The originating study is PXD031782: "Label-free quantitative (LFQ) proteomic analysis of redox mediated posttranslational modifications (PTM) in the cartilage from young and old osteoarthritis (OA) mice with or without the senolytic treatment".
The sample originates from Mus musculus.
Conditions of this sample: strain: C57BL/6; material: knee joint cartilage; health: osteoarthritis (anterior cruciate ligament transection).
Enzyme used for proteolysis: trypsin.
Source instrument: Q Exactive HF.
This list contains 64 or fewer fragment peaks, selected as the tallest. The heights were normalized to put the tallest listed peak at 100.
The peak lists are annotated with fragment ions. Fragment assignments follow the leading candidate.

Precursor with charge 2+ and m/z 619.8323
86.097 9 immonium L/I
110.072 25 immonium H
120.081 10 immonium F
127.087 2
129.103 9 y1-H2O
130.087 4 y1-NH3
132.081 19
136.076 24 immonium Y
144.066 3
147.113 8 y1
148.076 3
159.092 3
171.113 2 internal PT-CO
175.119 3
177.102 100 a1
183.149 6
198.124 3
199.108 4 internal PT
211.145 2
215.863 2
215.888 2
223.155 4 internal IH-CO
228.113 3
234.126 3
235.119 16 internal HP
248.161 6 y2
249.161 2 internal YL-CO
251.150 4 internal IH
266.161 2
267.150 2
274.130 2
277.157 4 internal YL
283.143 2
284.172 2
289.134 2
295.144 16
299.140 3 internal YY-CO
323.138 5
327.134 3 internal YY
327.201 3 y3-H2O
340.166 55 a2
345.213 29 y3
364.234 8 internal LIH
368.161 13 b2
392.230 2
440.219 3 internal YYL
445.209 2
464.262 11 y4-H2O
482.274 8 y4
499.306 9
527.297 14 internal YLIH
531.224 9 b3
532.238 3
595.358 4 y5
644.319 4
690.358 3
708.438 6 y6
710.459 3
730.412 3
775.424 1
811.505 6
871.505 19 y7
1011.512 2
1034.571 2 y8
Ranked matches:
1. [+57.0215]-FYYLIHPTK (85%)
2. none of these (15%)
PTMs: carbamidomethylation on the N-terminus
Monoisotopic mass: 1237.6495 Da
Mass error: +0.4 ppm
Matched intensity: 77%
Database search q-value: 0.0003
From protein: Hyaluronan and proteoglycan link protein 1 (Hapln1, Q9QUP5)
Protein positions: 263-271
Order not shown by the fragments: none